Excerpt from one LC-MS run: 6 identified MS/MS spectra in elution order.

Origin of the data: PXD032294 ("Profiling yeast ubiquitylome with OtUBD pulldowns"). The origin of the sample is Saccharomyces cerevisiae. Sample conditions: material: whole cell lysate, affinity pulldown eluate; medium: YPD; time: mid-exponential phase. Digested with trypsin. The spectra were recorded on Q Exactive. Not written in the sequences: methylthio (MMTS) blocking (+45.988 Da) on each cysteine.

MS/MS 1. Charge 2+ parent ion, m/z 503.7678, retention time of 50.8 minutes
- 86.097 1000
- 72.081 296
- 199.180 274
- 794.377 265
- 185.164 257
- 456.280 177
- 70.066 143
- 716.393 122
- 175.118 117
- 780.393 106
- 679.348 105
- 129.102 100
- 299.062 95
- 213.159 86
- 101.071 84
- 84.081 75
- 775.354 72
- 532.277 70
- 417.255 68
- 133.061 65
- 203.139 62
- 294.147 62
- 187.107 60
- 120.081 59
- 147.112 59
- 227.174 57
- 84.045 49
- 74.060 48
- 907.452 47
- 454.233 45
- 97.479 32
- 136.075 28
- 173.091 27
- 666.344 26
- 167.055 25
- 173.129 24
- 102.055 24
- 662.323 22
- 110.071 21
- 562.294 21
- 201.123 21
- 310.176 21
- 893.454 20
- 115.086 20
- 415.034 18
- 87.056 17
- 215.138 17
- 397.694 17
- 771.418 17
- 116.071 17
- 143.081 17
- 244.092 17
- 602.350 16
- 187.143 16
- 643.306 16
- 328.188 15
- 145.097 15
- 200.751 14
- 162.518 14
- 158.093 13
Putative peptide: VLDFDNKR
Reliability: secure, 99%
Runners-up: none
PTMs: none
Intensity explained: 55%
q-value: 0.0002
Organism: Saccharomyces cerevisiae
Order not fixed by the main ion series: N6-K7
Matched peaks:
- 86.097 1000 L/I immonium
- 72.081 296 V immonium
- 199.180 274 unknown
- 794.377 265 y(6)
- 185.164 257 a(2)
- 456.280 177 unknown
- 70.066 143 unknown
- 716.393 122 unknown
- 175.118 117 y(1)
- 780.393 106 unknown
- 679.348 105 y(5)
- 129.102 100 unknown
- 299.062 95 unknown
- 213.159 86 b(2)
- 101.071 84 unknown
- 84.081 75 K-NH3 immonium
- 775.354 72 unknown
- 532.277 70 y(4)
- 417.255 68 y(3)
- 133.061 65 unknown
- 203.139 62 unknown
- 294.147 62 unknown
- 187.107 60 unknown
- 120.081 59 F immonium
- 147.112 59 unknown
- 227.174 57 unknown
- 84.045 49 unknown
- 74.060 48 unknown
- 907.452 47 y(7)
- 454.233 45 y(7)²⁺
- 97.479 32 unknown
- 136.075 28 unknown
- 173.091 27 unknown
- 666.344 26 unknown
- 167.055 25 unknown
- 173.129 24 unknown
- 102.055 24 unknown
- 662.323 22 y(5)-NH3
- 110.071 21 unknown
- 562.294 21 unknown
- 201.123 21 unknown
- 310.176 21 b(3)-H2O
- 893.454 20 unknown
- 115.086 20 unknown
- 415.034 18 unknown
- 87.056 17 N immonium
- 215.138 17 unknown
- 397.694 17 y(6)²⁺
- 771.418 17 unknown
- 116.071 17 unknown
- 143.081 17 unknown
- 244.092 17 unknown
- 602.350 16 unknown
- 187.143 16 unknown
- 643.306 16 unknown
- 328.188 15 b(3)
- 145.097 15 unknown
- 200.751 14 unknown
- 162.518 14 unknown
- 158.093 13 y(1)-NH3

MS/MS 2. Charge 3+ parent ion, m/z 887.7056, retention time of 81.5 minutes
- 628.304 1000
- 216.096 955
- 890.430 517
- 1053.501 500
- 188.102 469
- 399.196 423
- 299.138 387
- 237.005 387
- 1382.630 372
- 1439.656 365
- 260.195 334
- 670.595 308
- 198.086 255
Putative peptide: NTSDYYYEDAGSNQYYVTQHDK
Reliability: probable, 90%
Runners-up: none
PTMs: none
Intensity explained: 77%
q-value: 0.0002
Organism: Saccharomyces cerevisiae
Order not fixed by the main ion series: N1-T2, S3-A10, S12-Q14, Y16-V17, T18-Q19, H20-K22
Matched peaks:
- 628.304 1000 y(5)
- 216.096 955 b(2)
- 890.430 517 y(7)
- 1053.501 500 y(8)
- 188.102 469 a(2)
- 399.196 423 y(3)
- 299.138 387 unknown
- 237.005 387 unknown
- 1382.630 372 y(11)
- 1439.656 365 y(12)
- 260.195 334 unknown
- 670.595 308 unknown
- 198.086 255 b(2)-H2O

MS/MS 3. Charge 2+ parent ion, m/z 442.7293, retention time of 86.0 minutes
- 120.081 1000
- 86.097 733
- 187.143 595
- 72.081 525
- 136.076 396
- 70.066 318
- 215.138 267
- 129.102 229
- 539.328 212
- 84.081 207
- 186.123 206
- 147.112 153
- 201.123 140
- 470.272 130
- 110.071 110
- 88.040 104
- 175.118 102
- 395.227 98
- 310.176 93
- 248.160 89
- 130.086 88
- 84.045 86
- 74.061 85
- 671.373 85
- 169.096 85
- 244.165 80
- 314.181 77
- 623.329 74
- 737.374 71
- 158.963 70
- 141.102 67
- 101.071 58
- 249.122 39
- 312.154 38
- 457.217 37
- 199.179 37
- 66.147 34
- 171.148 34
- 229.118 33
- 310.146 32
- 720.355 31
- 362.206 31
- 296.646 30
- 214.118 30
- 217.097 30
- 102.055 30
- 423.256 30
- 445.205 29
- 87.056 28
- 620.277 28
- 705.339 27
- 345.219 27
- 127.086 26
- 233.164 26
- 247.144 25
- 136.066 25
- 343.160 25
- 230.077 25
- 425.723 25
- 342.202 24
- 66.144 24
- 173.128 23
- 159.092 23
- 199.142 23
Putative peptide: FNDLFTK
Reliability: probable, 95%
Runners-up: none
PTMs: none
Intensity explained: 41%
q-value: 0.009
Organism: Saccharomyces cerevisiae
Order not fixed by the main ion series: D3-L4
Matched peaks:
- 120.081 1000 F immonium
- 86.097 733 L/I immonium
- 187.143 595 unknown
- 72.081 525 unknown
- 136.076 396 unknown
- 70.066 318 unknown
- 215.138 267 unknown
- 129.102 229 y(1)-H2O
- 539.328 212 unknown
- 84.081 207 K-NH3 immonium
- 186.123 206 unknown
- 147.112 153 y(1)
- 201.123 140 unknown
- 470.272 130 unknown
- 110.071 110 unknown
- 88.040 104 D immonium
- 175.118 102 unknown
- 395.227 98 y(3)
- 310.176 93 unknown
- 248.160 89 y(2)
- 130.086 88 y(1)-NH3
- 84.045 86 unknown
- 74.061 85 T immonium
- 671.373 85 unknown
- 169.096 85 unknown
- 244.165 80 unknown
- 314.181 77 unknown
- 623.329 74 y(5)
- 737.374 71 y(6)
- 158.963 70 unknown
- 141.102 67 unknown
- 101.071 58 unknown
- 249.122 39 unknown
- 312.154 38 unknown
- 457.217 37 unknown
- 199.179 37 unknown
- 66.147 34 unknown
- 171.148 34 unknown
- 229.118 33 unknown
- 310.146 32 unknown
- 720.355 31 y(6)-NH3
- 362.206 31 int. LFT
- 296.646 30 unknown
- 214.118 30 unknown
- 217.097 30 unknown
- 102.055 30 unknown
- 423.256 30 unknown
- 445.205 29 unknown
- 87.056 28 N immonium
- 620.277 28 b(5)-NH3
- 705.339 27 unknown
- 345.219 27 unknown
- 127.086 26 unknown
- 233.164 26 unknown
- 247.144 25 unknown
- 136.066 25 unknown
- 343.160 25 int. NDL
- 230.077 25 unknown
- 425.723 25 unknown
- 342.202 24 unknown
- 66.144 24 unknown
- 173.128 23 unknown
- 159.092 23 unknown
- 199.142 23 unknown

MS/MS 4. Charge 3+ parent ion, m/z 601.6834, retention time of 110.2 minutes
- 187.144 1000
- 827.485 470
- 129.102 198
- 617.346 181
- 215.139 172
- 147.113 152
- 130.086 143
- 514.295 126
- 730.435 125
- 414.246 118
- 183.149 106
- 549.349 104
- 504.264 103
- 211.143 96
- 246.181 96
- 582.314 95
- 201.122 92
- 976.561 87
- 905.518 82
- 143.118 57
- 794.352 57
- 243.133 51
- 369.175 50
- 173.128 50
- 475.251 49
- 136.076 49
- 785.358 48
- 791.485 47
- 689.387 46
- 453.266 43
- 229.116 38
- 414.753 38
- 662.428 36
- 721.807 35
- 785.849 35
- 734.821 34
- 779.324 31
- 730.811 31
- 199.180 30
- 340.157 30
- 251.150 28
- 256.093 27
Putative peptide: KGHLIIENAPLIEEVK
Reliability: secure, 99%
Runners-up: none
PTMs: none
Intensity explained: 46%
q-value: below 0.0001
Organism: Saccharomyces cerevisiae
Order not fixed by the main ion series: K1-I5
Matched peaks:
- 187.144 1000 unknown
- 827.485 470 y(7)
- 129.102 198 y(1)-H2O
- 617.346 181 y(5)
- 215.139 172 unknown
- 147.113 152 y(1)
- 130.086 143 y(1)-NH3
- 514.295 126 unknown
- 730.435 125 y(6)
- 414.246 118 y(7)²⁺
- 183.149 106 unknown
- 549.349 104 b(5)
- 504.264 103 y(4)
- 211.143 96 unknown
- 246.181 96 y(2)
- 582.314 95 int. PLIEE
- 201.122 92 unknown
- 976.561 87 b(9)
- 905.518 82 b(8)
- 143.118 57 unknown
- 794.352 57 unknown
- 243.133 51 unknown
- 369.175 50 unknown
- 173.128 50 unknown
- 475.251 49 unknown
- 136.076 49 unknown
- 785.358 48 unknown
- 791.485 47 b(7)
- 689.387 46 unknown
- 453.266 43 b(8)²⁺
- 229.116 38 unknown
- 414.753 38 unknown
- 662.428 36 b(6)
- 721.807 35 unknown
- 785.849 35 unknown
- 734.821 34 unknown
- 779.324 31 unknown
- 730.811 31 unknown
- 199.180 30 unknown
- 340.157 30 unknown
- 251.150 28 unknown
- 256.093 27 unknown

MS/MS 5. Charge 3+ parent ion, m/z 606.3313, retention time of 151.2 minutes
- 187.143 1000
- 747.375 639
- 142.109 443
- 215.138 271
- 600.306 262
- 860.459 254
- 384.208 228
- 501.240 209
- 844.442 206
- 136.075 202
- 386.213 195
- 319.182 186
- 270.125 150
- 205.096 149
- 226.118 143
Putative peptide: YWRPQILLFVDNPR
Reliability: probable, 90%
Runners-up: none
PTMs: none
Intensity explained: 46%
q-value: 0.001
Organism: Saccharomyces cerevisiae
Order not fixed by the main ion series: Y1-I6, N12-R14
Matched peaks:
- 187.143 1000 unknown
- 747.375 639 y(6)
- 142.109 443 unknown
- 215.138 271 unknown
- 600.306 262 y(5)
- 860.459 254 y(7)
- 384.208 228 unknown
- 501.240 209 y(4)
- 844.442 206 b(6)
- 136.075 202 Y immonium
- 386.213 195 y(3)
- 319.182 186 unknown
- 270.125 150 unknown
- 205.096 149 unknown
- 226.118 143 int. PQ

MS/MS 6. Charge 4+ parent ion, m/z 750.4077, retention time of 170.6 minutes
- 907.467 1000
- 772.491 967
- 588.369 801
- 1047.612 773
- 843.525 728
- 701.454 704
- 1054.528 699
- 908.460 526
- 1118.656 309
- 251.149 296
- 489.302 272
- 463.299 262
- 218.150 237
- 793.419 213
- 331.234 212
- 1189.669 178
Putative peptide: LHIVSENNFPTAAGLASSAAGFAALVSAIAK
Reliability: probable, 90%
Runners-up: none
PTMs: none
Intensity explained: 91%
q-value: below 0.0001
Organism: Saccharomyces cerevisiae
Order not fixed by the main ion series: L1-H2, I3-V4, S5-N7, P10-A19, G21-F22, S27-A28, A30-K31
Matched peaks:
- 907.467 1000 b(8)
- 772.491 967 y(8)
- 588.369 801 y(6)
- 1047.612 773 y(11)
- 843.525 728 y(9)
- 701.454 704 y(7)
- 1054.528 699 b(9)
- 908.460 526 unknown
- 1118.656 309 y(12)
- 251.149 296 b(2)
- 489.302 272 y(5)
- 463.299 262 b(4)
- 218.150 237 y(2)
- 793.419 213 b(7)
- 331.234 212 y(3)
- 1189.669 178 unknown